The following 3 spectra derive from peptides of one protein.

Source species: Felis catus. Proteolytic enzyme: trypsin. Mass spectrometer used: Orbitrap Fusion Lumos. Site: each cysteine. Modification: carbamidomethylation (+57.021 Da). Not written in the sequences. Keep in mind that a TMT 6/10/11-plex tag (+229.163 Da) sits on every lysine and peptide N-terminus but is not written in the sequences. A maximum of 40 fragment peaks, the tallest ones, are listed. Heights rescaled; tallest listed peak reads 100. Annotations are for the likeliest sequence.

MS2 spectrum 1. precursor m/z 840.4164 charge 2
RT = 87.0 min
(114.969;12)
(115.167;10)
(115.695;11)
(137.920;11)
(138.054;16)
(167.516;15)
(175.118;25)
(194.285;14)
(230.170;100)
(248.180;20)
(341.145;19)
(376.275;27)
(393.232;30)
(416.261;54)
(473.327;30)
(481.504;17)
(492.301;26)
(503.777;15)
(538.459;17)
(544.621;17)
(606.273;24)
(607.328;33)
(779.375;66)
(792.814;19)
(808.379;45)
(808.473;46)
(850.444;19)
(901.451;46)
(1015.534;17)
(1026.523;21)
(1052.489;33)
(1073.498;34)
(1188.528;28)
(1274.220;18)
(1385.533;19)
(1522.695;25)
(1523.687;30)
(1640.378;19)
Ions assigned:
m/z 175.118: y1 +R
m/z 416.261: y3 +QI
m/z 901.451: y7
m/z 1073.498: y9 +GD
m/z 1188.528: y10 +D
m/z 393.232: b1 +Y
m/z 492.301: b2 +V
m/z 607.328: b3 +D
m/z 779.375: b5 +GD
m/z 1052.489: b7 +LC
m/z 341.145: internal-PDQ
m/z 230.170: intact tag
ID: YVDGDLCPDQIR (very strong, 99%)

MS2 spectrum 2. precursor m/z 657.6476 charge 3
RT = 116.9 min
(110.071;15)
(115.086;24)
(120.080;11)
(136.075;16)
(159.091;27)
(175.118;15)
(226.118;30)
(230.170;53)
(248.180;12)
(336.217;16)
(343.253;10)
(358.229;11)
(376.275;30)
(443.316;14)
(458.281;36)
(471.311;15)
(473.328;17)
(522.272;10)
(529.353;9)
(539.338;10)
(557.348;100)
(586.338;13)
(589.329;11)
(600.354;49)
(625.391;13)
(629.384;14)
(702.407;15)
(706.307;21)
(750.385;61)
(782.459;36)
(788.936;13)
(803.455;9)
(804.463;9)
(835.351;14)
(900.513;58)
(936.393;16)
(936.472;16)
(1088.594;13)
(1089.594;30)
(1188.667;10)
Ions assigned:
m/z 175.118: y1 +R
m/z 706.307: y5
m/z 835.351: y6 +E
m/z 936.393: y7 +T
m/z 522.272: b2 +YE
m/z 750.385: b4 +VE
m/z 936.472: b5 +W
m/z 110.071: imm(H)
m/z 136.075: imm(Y)
m/z 159.091: imm(W)
m/z 230.170: intact tag
ID: YEVEWVTEYACHR (very strong, 99%)

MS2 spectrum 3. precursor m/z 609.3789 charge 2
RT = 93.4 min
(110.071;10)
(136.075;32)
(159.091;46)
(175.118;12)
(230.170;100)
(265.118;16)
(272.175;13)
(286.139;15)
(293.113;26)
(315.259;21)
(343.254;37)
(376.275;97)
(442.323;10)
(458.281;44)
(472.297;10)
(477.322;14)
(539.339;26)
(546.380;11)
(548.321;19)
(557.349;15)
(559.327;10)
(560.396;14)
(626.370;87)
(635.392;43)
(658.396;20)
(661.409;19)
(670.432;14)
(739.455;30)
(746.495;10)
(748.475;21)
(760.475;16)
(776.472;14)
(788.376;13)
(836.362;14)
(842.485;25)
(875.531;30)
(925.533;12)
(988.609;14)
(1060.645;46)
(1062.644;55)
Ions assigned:
m/z 376.275: y1 +K
m/z 548.321: y3 +GD
m/z 661.409: y4 +I
m/z 760.475: y5 +V
m/z 343.254: b1 +L
m/z 458.281: b2 +D
m/z 557.349: b3 +V
m/z 670.432: b4 +I
m/z 842.485: b6 +GD
m/z 539.339: b3-H2O
m/z 315.259: a1
m/z 286.139: internal-IGD
m/z 230.170: intact tag
ID: LDVIGDK (strong, 95%)

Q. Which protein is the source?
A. Insulin like growth factor 2 receptor (IGF2R, A0ABI7ZK70).